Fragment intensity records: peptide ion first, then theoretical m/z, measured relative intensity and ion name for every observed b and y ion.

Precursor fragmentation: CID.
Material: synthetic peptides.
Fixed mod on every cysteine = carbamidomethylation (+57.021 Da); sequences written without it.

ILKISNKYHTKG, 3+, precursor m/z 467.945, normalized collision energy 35
153.095 1 = y3++
204.134 2 = y2
221.624 1 = y4++
227.175 7 = b2
278.197 1 = b5++
303.156 5 = y5++
305.182 5 = y3
335.218 1 = b6++
355.270 1 = b3
367.203 3 = y6++
399.266 4 = b7++
442.241 27 = y4
467.741 1 = y8++
468.354 1 = b4
480.797 2 = b8++
524.283 20 = y9++
549.327 8 = b9++
555.386 3 = b5
588.330 100 = y10++
599.851 12 = b10++
605.304 4 = y5
644.872 16 = y11++
669.429 3 = b6
733.399 1 = y6
797.524 3 = b7
847.442 1 = y7
934.474 1 = y8
1047.558 1 = y9

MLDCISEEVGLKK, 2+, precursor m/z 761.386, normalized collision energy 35
245.132 4 = b2
275.208 6 = y2
337.216 1 = y6++
360.159 10 = b3
388.292 3 = y3
445.253 17 = y8++
445.313 17 = y4
520.189 11 = b4
544.382 16 = y5
581.810 40 = y10++
633.273 13 = b5
639.324 66 = y11++
673.424 17 = y6
688.333 2 = b12++
695.866 24 = y12++
720.305 26 = b6
802.467 20 = y7
849.348 2 = b7
889.499 100 = y8
978.391 5 = b8
1002.583 26 = y9
1077.459 6 = b9
1134.481 4 = b10
1162.614 17 = y10
1247.565 9 = b11
1277.641 28 = y11
1375.660 5 = b12
1390.725 2 = y12

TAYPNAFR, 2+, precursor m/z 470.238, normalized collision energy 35
173.092 13 = b2
175.119 1 = y1
254.137 1 = y4++
302.664 3 = y5++
322.187 1 = y2
336.155 40 = b3
384.195 92 = y6++
393.224 1 = y3
419.714 1 = y7++
433.208 1 = b4
507.267 1 = y4
547.251 1 = b5
604.320 100 = y5
618.288 1 = b6
765.357 1 = b7
767.383 52 = y6
838.421 1 = y7

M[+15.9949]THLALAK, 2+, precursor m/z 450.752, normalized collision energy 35
147.113 18 = y1
201.639 1 = y4++
218.150 24 = y2
249.090 25 = b2
250.120 2 = b4++
258.181 1 = y5++
285.639 1 = b5++
326.711 95 = y6++
331.234 17 = y3
342.181 5 = b6++
377.235 9 = y7++
377.699 9 = b7++
386.149 14 = b3
402.271 46 = y4
499.233 18 = b4
515.355 48 = y5
570.270 19 = b5
652.414 100 = y6
683.354 40 = b6
753.462 18 = y7
754.392 71 = b7

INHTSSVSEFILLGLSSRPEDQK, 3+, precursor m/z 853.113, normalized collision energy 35
260.124 1 = y4++
275.171 13 = y2
277.140 1 = b5++
365.193 6 = b3
370.190 1 = b7++
390.198 4 = y3
430.217 2 = y7++
466.241 6 = b4
478.228 2 = b9++
519.241 2 = y4
530.275 3 = y9++
551.762 5 = b10++
553.273 4 = b5
558.786 4 = y10++
608.304 8 = b11++
615.328 4 = y11++
616.294 12 = y5
640.305 4 = b6
664.846 4 = b12++
721.388 8 = b13++
728.412 6 = y13++
739.373 16 = b7
749.899 5 = b14++
772.395 18 = y6
801.946 8 = y14++
806.441 7 = b15++
826.405 19 = b8
859.427 4 = y7
866.467 2 = y15++
893.473 3 = b17++
909.983 17 = y16++
946.459 11 = y8
955.448 8 = b9
971.523 15 = b18++
1003.034 28 = y18++
1020.050 6 = b19++
1046.550 90 = y19++
1059.543 7 = y9
1097.073 100 = y20++
1102.516 6 = b10
1116.564 18 = y10
1142.084 100 = b21++
1206.114 8 = b22++
1215.600 9 = b11
1222.624 3 = y22++
1229.648 10 = y11
1328.684 4 = b12
1342.733 1 = y12
1441.769 5 = b13
1455.817 1 = y13
1498.790 1 = b14
1602.885 1 = y14
1611.874 1 = b15
1731.928 1 = y15
1785.938 1 = b17
1818.960 3 = y16
1942.039 1 = b18

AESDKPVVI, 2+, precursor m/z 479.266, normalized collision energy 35
132.102 1 = y1
201.087 23 = b2
231.170 12 = y2
266.124 1 = b5++
278.197 1 = y5++
288.119 3 = b3
330.239 1 = y3
364.185 1 = b7++
379.226 1 = y7++
403.146 4 = b4
413.719 42 = b8++
427.292 5 = y4
443.748 1 = y8++
531.241 4 = b5
555.386 2 = y5
628.294 1 = b6
670.413 5 = y6
727.362 26 = b7
757.445 60 = y7
826.430 100 = b8
886.488 1 = y8

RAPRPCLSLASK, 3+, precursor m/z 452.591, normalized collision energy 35
147.113 6 = y1
153.095 1 = y3++
163.103 1 = b3++
209.637 1 = y4++
228.146 2 = b2
234.145 9 = y2
241.153 4 = b4++
253.153 1 = y5++
289.680 1 = b5++
305.182 3 = y3
325.198 1 = b3
369.695 1 = b6++
389.710 1 = y7++
418.266 2 = y4
426.237 2 = b7++
438.236 6 = y8++
469.753 4 = b8++
481.299 1 = b4
505.298 4 = y5
516.287 1 = y9++
526.295 31 = b9++
561.814 100 = b10++
564.813 6 = y10++
578.352 1 = b5
600.332 5 = y11++
605.330 97 = b11++
618.382 2 = y6
738.383 1 = b6
778.413 1 = y7
851.467 1 = b7
875.466 2 = y8
938.499 1 = b8
1051.583 1 = b9
1122.620 1 = b10
1128.619 1 = y10

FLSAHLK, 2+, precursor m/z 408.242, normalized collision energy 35
147.113 1 = y1
260.197 3 = y2
261.160 23 = b2
278.166 1 = y5++
334.708 2 = y6++
348.192 2 = b3
397.256 2 = y3
419.229 1 = b4
468.293 3 = y4
555.325 100 = y5
556.288 29 = b5
668.409 6 = y6
669.372 5 = b6

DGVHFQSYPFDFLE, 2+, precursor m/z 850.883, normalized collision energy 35
261.145 5 = y2
408.213 3 = y3
409.183 1 = b4
467.706 1 = b8++
516.233 1 = b9++
523.240 3 = y4
556.251 1 = b5
647.280 14 = b11++
670.308 1 = y5
684.310 9 = b6
715.325 1 = y11++
720.815 75 = b12++
767.361 97 = y6
771.342 8 = b7
777.357 100 = b13++
793.370 1 = y13++
930.424 9 = y7
934.405 88 = b8
1017.456 6 = y8
1031.458 2 = b9
1145.515 1 = y9
1178.526 12 = b10
1292.583 1 = y10
1293.553 14 = b11
1429.642 1 = y11
1440.622 23 = b12
1553.706 1 = b13

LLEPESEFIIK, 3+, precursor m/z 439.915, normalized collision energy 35
147.113 20 = y1
187.144 4 = y3++
227.175 100 = b2
260.197 30 = y2
260.678 30 = y4++
325.200 2 = y5++
356.218 19 = b3
368.716 8 = y6++
373.281 32 = y3
433.237 2 = y7++
453.271 2 = b4
481.763 7 = y8++
520.349 65 = y4
546.285 23 = y9++
582.313 4 = b5
602.827 4 = y10++
649.392 3 = y5
669.345 2 = b6
736.424 5 = y6
798.388 4 = b7
865.467 1 = y7
945.456 11 = b8
962.519 1 = y8
1058.540 1 = b9

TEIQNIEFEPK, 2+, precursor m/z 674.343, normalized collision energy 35
231.098 31 = b2
244.166 24 = y2
325.163 1 = y5++
344.182 16 = b3
373.208 17 = y3
381.705 1 = y6++
472.240 12 = b4
502.756 3 = y8++
520.277 30 = y4
559.298 100 = y9++
586.283 9 = b5
623.819 3 = y10++
649.319 73 = y5
699.367 26 = b6
762.403 25 = y6
828.410 12 = b7
876.446 78 = y7
975.478 24 = b8
1004.505 72 = y8
1104.521 36 = b9
1117.589 69 = y9
1201.573 1 = b10
1246.631 1 = y10

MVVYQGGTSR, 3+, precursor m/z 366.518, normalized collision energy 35
175.119 12 = y1
182.103 2 = y3++
231.116 100 = b2
239.124 22 = y5++
262.151 4 = y2
303.154 4 = y6++
330.185 33 = b3
384.685 17 = y7++
420.220 14 = y4
434.220 26 = y8++
477.242 44 = y5
483.754 13 = y9++
493.248 65 = b4
605.300 1 = y6
621.307 14 = b5
678.328 3 = b6
768.363 1 = y7

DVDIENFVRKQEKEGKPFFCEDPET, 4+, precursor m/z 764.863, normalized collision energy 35
215.103 1 = b2
249.108 1 = y2
330.130 7 = b3
346.161 15 = y3
443.214 4 = b4
461.188 1 = y4
528.573 1 = y13+++
571.587 1 = y14+++
572.256 3 = b5
577.628 1 = b14+++
590.230 1 = y5
596.636 1 = b15+++
608.820 5 = b10++
635.276 1 = y10++
639.334 7 = b16+++
656.972 1 = y16+++
663.787 4 = y11++
671.685 2 = b17+++
672.849 3 = b11++
686.299 1 = b6
709.005 1 = y17+++
720.708 10 = b18+++
728.308 91 = y12++
737.370 17 = b12++
750.261 7 = y6
769.730 3 = b19+++
791.051 1 = y19+++
792.356 1 = y13++
801.418 7 = b13++
823.074 12 = b20+++
833.368 11 = b7
856.877 4 = y14++
865.939 75 = b14++
866.088 75 = b21+++
872.080 6 = y21+++
909.774 10 = y22+++
932.436 10 = b8
936.781 100 = b23+++
958.497 20 = b16++
1007.024 1 = b17++
1044.398 1 = y8
1063.005 1 = y17++
1080.558 3 = b18++
1088.537 3 = b9
1112.539 1 = y18++
1141.451 1 = y9
1154.092 1 = b19++
1216.632 3 = b10
1269.546 1 = y10
1298.629 1 = b21++
1473.733 1 = b12

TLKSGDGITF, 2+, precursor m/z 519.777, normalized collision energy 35
166.086 19 = y1
215.139 22 = b2
244.147 1 = b5++
267.134 75 = y2
301.661 1 = b6++
330.172 1 = b7++
343.234 6 = b3
380.218 1 = y3
386.714 3 = b8++
430.266 6 = b4
437.237 54 = b9++
437.239 54 = y4
469.253 1 = y9++
487.287 4 = b5
552.266 1 = y5
602.314 6 = b6
609.288 2 = y6
659.336 9 = b7
696.320 20 = y7
772.420 100 = b8
824.415 84 = y8
873.468 47 = b9
937.499 1 = y9